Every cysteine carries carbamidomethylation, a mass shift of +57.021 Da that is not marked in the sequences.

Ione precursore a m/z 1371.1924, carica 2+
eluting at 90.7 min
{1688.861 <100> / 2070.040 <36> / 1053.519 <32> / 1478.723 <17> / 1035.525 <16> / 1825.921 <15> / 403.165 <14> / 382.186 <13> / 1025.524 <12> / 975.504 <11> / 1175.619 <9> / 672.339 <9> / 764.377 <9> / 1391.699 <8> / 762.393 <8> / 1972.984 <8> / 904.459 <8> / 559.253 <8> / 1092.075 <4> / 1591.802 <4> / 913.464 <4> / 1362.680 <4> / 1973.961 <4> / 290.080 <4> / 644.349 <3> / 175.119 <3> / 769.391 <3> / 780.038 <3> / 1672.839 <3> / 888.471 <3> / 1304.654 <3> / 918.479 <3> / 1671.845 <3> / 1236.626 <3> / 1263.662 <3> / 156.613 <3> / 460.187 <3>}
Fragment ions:
ion	m/z
y17	1688.861
y20	2070.040
b9	1053.519
y15	1478.723
y20^2+	1035.525
y18	1825.921
internal ICE	403.165
internal PFH	382.186
a9	1025.524
y10	975.504
y12	1175.619
b6	672.339
y14	1391.699
y7	762.393
y19	1972.984
y18-18^2+	904.459
b5	559.253
y21^2+	1092.075
y16	1591.802
y18^2+	913.464
precursor-17^2+	1362.680
internal CE	290.080
y1	175.119
b7	769.391
y17-17 13C	1672.839
y13	1304.654
y9	918.479
y17-17	1671.845
b11	1263.662
internal GICE	460.187
Sequence: VGICELPFHPISSETVGGVGGTCVIR (0.99)
Monoisotopic mass: 2740.3677 Da
Error: +0.9 ppm
Explained intensity: 93%
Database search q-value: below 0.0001
Source protein: Glutathione reductase (KK1_027338, A0A151S7T2)
Protein positions: 50-75
Species: Cajanus cajan
Observed mass: 2740.370 Da
Order taken from the database: V1-E5, T15-V16, G18-V19, G20-I25

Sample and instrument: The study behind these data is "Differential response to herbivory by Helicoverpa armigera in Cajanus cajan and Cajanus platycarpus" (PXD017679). Biological source: Cajanus cajan. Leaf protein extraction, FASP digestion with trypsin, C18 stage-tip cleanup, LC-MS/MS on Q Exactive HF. Sample details: material: leaf. Cleaved with trypsin. Which instrument? Q Exactive HF.